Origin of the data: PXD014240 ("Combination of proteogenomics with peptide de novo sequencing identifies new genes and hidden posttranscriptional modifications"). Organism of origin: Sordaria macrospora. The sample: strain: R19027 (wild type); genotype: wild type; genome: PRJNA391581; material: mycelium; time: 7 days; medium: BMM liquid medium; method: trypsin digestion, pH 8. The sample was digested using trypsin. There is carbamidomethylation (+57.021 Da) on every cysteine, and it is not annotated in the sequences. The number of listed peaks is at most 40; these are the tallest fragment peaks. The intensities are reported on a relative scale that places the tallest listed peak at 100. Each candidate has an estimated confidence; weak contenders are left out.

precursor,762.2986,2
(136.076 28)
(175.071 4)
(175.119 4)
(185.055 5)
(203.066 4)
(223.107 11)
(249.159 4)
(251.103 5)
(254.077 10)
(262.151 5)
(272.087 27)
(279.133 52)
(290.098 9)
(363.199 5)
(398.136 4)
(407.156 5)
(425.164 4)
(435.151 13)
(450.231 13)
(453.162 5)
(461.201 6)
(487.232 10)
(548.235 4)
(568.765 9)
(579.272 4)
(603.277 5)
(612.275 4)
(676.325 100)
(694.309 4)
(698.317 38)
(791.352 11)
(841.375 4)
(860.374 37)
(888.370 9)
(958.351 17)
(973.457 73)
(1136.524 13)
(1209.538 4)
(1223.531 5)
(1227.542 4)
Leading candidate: DSSYLS[Phospho]DPESTSR, probability 99%
Mods: phosphorylation on S6
Molecular formula: C58H91N16O30P
Theoretical neutral mass: 1522.5825 Da
Error: +0.1 ppm
Backbone bonds with an ion: 11 of 12
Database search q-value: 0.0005
Protein's organism: Sordaria macrospora
Precursor neutral mass: 1522.583 Da
Stretches of unproven order: D1-S2
Fragment annotation:
676.325 → y6
973.457 → y9-H3PO4
860.374 → y8-H3PO4
136.076 → imm Y
272.087 → b3-H2O
958.351 → y8
450.231 → y4
435.151 → b4-H2O
1136.524 → y10-H3PO4
791.352 → y7
223.107 → internal SY-CO
487.232 → y9-H3PO4(2+)
568.765 → y10-H3PO4(2+)
290.098 → b3
262.151 → y2
251.103 → internal SY
185.055 → b2-H2O
363.199 → y3
453.162 → b4
175.119 → y1
425.164 → a4
548.235 → b5-H2O
612.275 → y11-H3PO4(2+)
175.071 → a2
579.272 → y5
203.066 → b2